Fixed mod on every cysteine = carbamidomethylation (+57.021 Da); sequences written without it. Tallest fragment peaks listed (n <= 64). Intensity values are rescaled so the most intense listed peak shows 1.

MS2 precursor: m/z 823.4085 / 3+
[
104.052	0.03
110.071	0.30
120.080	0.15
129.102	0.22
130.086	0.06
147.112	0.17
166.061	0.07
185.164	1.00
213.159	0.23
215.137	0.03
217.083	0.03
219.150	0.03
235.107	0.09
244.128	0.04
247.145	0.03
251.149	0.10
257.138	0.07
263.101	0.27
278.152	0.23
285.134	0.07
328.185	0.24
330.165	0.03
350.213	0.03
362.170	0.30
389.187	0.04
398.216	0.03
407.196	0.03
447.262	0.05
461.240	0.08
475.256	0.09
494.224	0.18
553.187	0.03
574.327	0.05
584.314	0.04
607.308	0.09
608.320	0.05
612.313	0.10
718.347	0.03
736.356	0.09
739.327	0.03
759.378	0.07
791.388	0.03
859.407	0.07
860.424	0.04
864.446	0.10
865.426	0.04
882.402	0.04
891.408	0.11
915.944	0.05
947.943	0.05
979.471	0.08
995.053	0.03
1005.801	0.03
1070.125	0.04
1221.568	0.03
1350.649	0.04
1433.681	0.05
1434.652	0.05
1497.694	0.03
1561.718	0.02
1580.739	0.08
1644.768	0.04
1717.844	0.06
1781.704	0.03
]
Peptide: LVDFVIHFM[Oxidation]EEIDKEISEMK (confidence 0.99)
Theoretical neutral mass: 2467.2015 Da; Mass error: +0.9 ppm; Matched intensity: 86%; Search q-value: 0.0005; Source protein: Actin-related protein 2/3 complex subunit 4 (ARPC4, P59998); Position in protein: 131-150; Precursor neutral mass: 2467.204 Da; Residues the ladder does not order: L1-V2, E10-I12
Peak labels: 104.052 (M immonium); 110.071 (H immonium); 120.080 (F immonium); 129.102 (y1-H2O); 130.086 (y1-NH3); 147.112 (y1); 185.164 (a2); 213.159 (b2); 217.083 (internal SE); 219.150 (internal FV-CO); 235.107 (internal DF-CO); 244.128 (internal DK); 247.145 (internal FV); 251.149 (internal IH); 257.138 (internal HF-CO); 263.101 (internal DF); 278.152 (y2); 285.134 (internal HF); 328.185 (b3); 330.165 (internal EIS); 362.170 (internal VDF); 389.187 (y3-H2O); 398.216 (internal IHF); 407.196 (y3); 447.262 (a4); 461.240 (internal VDFV); 475.256 (b4); 494.224 (y4); 574.327 (b5); 607.308 (y5); 718.347 (y6-H2O); 736.356 (y6); 859.407 (y14-CH4SO(2+)); 864.446 (y7); 882.402 (y14-H2O(2+)); 891.408 (y14(2+)); 915.944 (y15-CH4SO(2+)); 947.943 (y15(2+)); 979.471 (y8); 1350.649 (y11); 1433.681 (y12-CH4SO); 1497.694 (y12); 1580.739 (y13-CH4SO); 1644.768 (y13)

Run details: The biological source of the sample is Homo sapiens. Proteins were digested with trypsin. Instrument = LTQ Orbitrap Velos; fragmentation = HCD.